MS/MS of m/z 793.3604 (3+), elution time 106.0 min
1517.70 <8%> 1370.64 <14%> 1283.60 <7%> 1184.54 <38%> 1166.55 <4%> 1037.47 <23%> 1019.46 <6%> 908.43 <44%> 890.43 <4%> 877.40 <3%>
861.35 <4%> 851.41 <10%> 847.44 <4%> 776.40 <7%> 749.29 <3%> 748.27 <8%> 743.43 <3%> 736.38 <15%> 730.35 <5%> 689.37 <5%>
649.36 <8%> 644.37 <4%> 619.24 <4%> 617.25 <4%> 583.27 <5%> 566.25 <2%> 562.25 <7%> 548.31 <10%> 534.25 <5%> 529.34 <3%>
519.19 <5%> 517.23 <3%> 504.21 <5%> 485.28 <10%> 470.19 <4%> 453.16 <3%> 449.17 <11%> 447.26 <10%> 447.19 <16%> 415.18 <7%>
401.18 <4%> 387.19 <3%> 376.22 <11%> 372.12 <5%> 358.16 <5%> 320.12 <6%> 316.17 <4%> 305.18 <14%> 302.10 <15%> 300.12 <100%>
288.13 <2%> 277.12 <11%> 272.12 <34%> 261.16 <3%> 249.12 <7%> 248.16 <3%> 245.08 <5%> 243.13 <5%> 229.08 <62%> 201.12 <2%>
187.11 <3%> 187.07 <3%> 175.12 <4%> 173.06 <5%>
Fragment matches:
248.16  y2
305.18  y3
376.22  y4
447.26  y5
548.31  y6
736.38  y8
851.41  y9
908.43  y10
1037.47  y11
1184.54  y12
1283.60  y13
1370.64  y14
1517.70  y15
229.08  b2
300.12  b3
447.19  b4
504.21  b5
619.24  b6
890.43  y10-H2O
1019.46  y11-H2O
272.12  a3
173.06  int. GD
187.07  int. DA
187.11  int. SV
243.13  int. EL
245.08  int. DE
249.12  int. FE-CO
261.16  int. LF
277.12  int. FE
302.10  int. GDE
320.12  int. FGD
358.16  int. DEL
415.18  int. GDEL
449.17  int. FGDE
Matches:
* [Acetyl]-ADAFGDELFSVFEGDSTTAAGTK - 0.99
Modifications: acetylation on the N-terminus | Elemental formula: C104H152N24O40 | Precursor error: -0.2 ppm | Matched intensity: 80% | Backbone bonds with an ion: 18 of 22 | From protein: Exosome RNA helicase MTR4 (MTREX, P42285) | Organism: Homo sapiens

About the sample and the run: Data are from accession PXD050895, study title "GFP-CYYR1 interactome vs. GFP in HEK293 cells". This one is from Homo sapiens. Experimental condition: strain: HEK293; material: cell lysate; extract: GFP-Trap affinity pull-down. Enzyme: trypsin. Which instrument and fragmentation? Q Exactive HF-X and HCD.